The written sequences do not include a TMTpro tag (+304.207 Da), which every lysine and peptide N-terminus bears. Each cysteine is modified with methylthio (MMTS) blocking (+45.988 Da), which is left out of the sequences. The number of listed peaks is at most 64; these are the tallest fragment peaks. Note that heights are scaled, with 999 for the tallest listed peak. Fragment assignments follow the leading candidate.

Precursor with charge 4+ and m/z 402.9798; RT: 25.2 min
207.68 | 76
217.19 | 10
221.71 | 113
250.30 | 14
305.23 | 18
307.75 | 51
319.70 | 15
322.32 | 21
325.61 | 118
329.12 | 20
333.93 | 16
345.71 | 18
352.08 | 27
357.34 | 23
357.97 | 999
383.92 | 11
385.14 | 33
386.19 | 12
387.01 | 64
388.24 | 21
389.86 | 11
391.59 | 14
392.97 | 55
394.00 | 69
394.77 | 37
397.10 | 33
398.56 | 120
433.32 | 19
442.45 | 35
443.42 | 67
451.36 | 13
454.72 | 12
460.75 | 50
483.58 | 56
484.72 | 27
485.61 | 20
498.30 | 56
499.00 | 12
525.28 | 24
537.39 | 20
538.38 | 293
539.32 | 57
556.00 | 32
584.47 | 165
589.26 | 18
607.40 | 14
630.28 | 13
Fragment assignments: b1 2+ at 221.71, b7 3+ at 357.97, parent-H2O 4+ at 398.56, b1 at 442.45, y6 2+ at 498.30, y2 at 538.38, y2 isotope at 539.32, y7 2+ at 556.00, y8 2+ at 584.47
Top candidate: HGDSVRN(+0.98)SK (0.95)
Modifications: deamidation on N7
Elemental formula: C55[13C]14H115N17[15N]4O22
Monoisotopic mass: 1607.8877 Da
Matched intensity: 62%
Backbone bonds with an ion: 4 of 8
Measured neutral mass: 1607.890 Da
Residues whose order the peaks leave open: S4-N7, S8-K9

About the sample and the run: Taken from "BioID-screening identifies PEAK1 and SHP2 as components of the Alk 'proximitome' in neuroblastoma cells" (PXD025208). This sample is of Homo sapiens origin. The sample: strain: neuroblastoma cell line expressing inducible ALK-BirA*; material: cells; extract: streptavidin pull-down of biotinylated proteins. Cleavage enzyme: trypsin. The peptide ions were fragmented by CID; the mass spectrometer was Orbitrap Fusion Lumos. MS2 resolution: low (0.5 m/z tolerance).